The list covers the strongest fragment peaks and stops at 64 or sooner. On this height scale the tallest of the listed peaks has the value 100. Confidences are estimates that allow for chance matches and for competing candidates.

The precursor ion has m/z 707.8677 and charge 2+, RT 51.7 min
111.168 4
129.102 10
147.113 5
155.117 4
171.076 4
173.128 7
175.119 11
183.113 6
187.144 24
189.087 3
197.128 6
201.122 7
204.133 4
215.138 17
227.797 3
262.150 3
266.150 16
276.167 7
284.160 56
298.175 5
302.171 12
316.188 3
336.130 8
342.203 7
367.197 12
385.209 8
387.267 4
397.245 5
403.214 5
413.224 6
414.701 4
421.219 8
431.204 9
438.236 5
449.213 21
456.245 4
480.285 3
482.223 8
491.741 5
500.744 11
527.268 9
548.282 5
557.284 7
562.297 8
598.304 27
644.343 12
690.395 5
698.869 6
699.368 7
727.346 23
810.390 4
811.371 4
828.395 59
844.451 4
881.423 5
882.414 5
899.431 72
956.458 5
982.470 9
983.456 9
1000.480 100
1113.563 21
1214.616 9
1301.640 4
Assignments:
175.119 y1 +R
276.167 y2 +T
413.224 y3 +H
527.268 y4 +N
598.304 y5 +A
727.346 y6 +E
828.395 y7 +T
414.701 y7++
899.431 y8 +A
1000.480 y9 +T
500.744 y9++
1113.563 y10 +L
557.284 y10++
1214.616 y11 +T
1301.640 y12 +S
201.122 b2 +LS
302.171 b3 +T
810.390 y7-H2O
811.371 y7-NH3
881.423 y8-H2O
982.470 y9-H2O
983.456 y9-NH3
491.741 y9-H2O++
548.282 y10-H2O++
183.113 b2-H2O
284.160 b3-H2O
397.245 b4-H2O
173.128 a2
171.076 int(ST-H2O)
187.144 int(TL-CO)
189.087 int(ST)
197.128 int(TL-H2O)
215.138 int(TL)
298.175 int(TLT-H2O)
316.188 int(TLT)
Match: LSTLTATEANHTR - 99%
Mods: none
Precursor mass error: -0.3 ppm
Bonds covered: 12 of 12
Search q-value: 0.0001
Protein match: Nucleolar protein 14 (Nop14, Q8R3N1)
Position in protein: 675-687
Precursor neutral mass: 1413.721 Da
Stretches of unproven order: none

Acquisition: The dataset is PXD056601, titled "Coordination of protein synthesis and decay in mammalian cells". The sample was obtained from Mus musculus. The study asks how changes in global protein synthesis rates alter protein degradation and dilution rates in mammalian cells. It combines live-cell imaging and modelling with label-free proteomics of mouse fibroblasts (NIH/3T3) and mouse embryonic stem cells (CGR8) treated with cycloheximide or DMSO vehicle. The peptides result from digestion with trypsin. The peptide ions were fragmented by HCD; the mass spectrometer was Orbitrap Exploris 480.